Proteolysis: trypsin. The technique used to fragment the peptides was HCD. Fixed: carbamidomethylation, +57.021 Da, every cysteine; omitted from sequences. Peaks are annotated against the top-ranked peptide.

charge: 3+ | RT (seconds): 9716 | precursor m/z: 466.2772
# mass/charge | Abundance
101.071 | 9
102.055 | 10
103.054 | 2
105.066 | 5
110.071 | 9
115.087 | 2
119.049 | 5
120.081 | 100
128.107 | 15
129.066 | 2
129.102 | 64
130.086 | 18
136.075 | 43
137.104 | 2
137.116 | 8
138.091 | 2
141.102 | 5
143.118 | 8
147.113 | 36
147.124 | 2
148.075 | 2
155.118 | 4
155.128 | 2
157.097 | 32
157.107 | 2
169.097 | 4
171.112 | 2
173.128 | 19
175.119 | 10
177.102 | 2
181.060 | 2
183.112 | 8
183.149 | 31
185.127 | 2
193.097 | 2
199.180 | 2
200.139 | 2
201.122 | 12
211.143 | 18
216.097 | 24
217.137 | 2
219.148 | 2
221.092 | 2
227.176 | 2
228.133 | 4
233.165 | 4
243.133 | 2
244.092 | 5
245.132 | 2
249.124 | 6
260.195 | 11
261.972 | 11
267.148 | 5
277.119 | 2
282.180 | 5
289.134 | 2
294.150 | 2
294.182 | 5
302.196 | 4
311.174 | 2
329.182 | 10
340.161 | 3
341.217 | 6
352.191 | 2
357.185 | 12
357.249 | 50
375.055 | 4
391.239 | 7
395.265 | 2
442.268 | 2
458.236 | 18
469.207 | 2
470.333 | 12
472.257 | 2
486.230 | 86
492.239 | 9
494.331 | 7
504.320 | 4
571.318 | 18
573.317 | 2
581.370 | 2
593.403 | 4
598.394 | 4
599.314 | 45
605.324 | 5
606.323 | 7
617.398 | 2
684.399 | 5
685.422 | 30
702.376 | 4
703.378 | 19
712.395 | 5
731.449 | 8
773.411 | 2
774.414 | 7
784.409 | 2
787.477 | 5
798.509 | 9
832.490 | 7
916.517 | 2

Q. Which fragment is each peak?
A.
y1+ +K: 147.11
y2+ +I: 260.20
y3+ +P: 357.25
y4+ +L: 470.33
y5+ +Q: 598.39
y6+ +S: 685.42
y7+ +L: 798.51
b3+ +RAQ[Deamidated]: 357.19
b4+ +E: 486.23
b5+ +I: 599.31
b6+ +L: 712.40
y1-H2O+: 129.10
y1-NH3+: 130.09
y5-NH3+: 581.37
y7-NH3++: 391.24
b3-NH3+: 340.16
b4-NH3+: 469.21
a4+: 458.24
a5+: 571.32
a6+: 684.40
int(LSQ): 329.18
int(ILSQ): 442.27
Imm-Q: 101.07
Imm-E: 102.06

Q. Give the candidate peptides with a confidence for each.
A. RAQ[Deamidated]EILSQLPIK (0.99)

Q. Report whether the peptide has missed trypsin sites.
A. 1 left uncut: after R1.